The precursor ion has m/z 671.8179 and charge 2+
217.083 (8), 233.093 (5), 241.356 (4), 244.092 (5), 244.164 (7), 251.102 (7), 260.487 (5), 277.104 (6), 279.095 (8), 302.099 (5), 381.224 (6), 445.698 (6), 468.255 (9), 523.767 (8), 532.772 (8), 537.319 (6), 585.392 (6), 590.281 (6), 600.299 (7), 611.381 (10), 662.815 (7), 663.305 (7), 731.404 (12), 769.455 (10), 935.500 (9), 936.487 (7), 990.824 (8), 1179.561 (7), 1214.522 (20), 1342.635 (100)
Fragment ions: 251.102 is a2, 279.095 is b2, 302.099 is internal DEG, 381.224 is y3, 468.255 is y8 2+, 523.767 is y9-H2O 2+, 532.772 is y9 2+, 537.319 is y4, 590.281 is y10 2+, 662.815 is precursor-H2O 2+, 663.305 is precursor-NH3 2+, 731.404 is y6, 935.500 is y8, 1179.561 is y10
Candidate: YDEGFGHRPHK (confidence 0.99)
Precursor error: -0.1 ppm; Matched intensity: 33%; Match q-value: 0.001; From protein: LIM domain and actin-binding protein 1 (LIMA1, Q9UHB6); Protein positions: 452-462; Observed mass: 1341.621 Da; Cleavage: one end was not made by the enzyme

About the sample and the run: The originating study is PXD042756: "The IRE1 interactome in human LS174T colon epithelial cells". The analysed material came from Homo sapiens. Sample details: strain: LS174T; material: colon epithelial cell line. The digestion used trypsin. Spectrometer: Q Exactive. Fragment peaks have been charge-reduced to 1+ wherever their charge could be determined.